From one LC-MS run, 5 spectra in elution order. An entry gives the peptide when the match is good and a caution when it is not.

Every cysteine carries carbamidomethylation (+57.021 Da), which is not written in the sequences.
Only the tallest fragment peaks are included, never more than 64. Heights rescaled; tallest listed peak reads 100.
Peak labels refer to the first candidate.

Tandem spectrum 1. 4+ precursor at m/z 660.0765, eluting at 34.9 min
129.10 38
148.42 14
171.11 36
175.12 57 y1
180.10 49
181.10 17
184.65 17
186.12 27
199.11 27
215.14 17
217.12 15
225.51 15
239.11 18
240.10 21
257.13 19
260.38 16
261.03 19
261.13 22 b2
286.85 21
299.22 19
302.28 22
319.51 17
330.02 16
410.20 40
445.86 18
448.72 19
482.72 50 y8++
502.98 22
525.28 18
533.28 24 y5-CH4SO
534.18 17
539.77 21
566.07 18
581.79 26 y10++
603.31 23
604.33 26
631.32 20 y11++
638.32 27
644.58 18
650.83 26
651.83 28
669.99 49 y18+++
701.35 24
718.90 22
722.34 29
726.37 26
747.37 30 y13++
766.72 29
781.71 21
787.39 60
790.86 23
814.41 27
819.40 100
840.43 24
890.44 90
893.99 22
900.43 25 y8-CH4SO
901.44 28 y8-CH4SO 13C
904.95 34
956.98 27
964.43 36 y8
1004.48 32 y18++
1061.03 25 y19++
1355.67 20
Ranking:
  IM[Oxidation]QQLAEEGKTMVVVTHEM[Oxidation]GFAR (probable, 90%)
PTMs: oxidation on M2 and oxidation on M19 | Share of listed intensity explained: 24% | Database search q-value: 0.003 | Protein match: Histidine/lysine/arginine/ornithine transport ATP-binding protein HisP (hisP, P07109) | Protein's organism: Escherichia coli | Precursor neutral mass: 2636.277 Da | Stretches of unproven order: I1-M2, A6-K10, T11-M12, T16-A22

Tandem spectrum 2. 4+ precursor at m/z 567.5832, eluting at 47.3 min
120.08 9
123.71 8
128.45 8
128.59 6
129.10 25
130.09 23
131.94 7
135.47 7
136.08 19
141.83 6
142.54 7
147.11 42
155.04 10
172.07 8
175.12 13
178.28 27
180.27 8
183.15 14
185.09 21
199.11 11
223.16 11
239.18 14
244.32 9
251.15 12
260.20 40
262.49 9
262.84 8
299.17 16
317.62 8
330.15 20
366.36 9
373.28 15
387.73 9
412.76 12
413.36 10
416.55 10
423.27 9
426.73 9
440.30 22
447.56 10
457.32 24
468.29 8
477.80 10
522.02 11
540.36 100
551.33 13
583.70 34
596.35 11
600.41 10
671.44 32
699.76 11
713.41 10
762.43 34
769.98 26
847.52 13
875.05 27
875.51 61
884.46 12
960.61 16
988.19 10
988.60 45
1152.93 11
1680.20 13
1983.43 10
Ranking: not identified
Precursor neutral mass: 2266.304 Da

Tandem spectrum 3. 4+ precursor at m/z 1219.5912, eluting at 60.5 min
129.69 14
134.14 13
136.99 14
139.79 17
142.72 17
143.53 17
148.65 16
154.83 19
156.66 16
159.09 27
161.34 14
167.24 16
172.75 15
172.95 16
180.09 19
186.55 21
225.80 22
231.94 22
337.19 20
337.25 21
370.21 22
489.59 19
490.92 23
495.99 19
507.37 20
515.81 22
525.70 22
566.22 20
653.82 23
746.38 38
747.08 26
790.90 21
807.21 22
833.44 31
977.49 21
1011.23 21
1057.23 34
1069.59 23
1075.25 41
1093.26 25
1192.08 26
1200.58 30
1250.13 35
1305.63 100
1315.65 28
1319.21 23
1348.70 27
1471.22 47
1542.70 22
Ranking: unknown
Precursor neutral mass: 4874.336 Da

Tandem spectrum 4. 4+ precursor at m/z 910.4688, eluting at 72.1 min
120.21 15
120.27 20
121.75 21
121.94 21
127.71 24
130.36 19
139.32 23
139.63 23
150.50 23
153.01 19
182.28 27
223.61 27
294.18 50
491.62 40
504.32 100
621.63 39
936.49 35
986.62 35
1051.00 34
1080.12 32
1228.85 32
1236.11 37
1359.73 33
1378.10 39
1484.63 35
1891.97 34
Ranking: unknown
Precursor neutral mass: 3637.846 Da

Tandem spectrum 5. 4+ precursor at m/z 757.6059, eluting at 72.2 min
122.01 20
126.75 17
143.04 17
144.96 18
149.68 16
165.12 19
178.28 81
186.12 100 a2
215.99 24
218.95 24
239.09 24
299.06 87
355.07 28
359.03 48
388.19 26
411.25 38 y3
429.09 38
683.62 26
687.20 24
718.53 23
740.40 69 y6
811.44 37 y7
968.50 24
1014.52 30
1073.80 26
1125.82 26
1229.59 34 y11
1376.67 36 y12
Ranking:
  NVNEDDSVESYTGKIFESAMATLDHVR (possible, 60%)
Precursor neutral mass: 3026.394 Da

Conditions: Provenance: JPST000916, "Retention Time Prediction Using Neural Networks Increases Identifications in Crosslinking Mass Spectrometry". Organism of origin: Escherichia coli. The study develops a neural network (xiRT) to predict chromatographic retention times of crosslinked peptides and uses them to rescore crosslink identifications. Data come from a DSS-crosslinked E. coli lysate separated by SEC, SCX, hSAX and reversed-phase chromatography, and from a crosslinked Fanconi anaemia monoubiquitin ligase complex separated by SCX and reversed phase. Sample details: material: Fanconi anaemia monoubiquitin ligase complex; extract: SCX fractionation; fraction: SCX 17. Digestion: trypsin. The mass spectrometer used for acquisition was Q Exactive.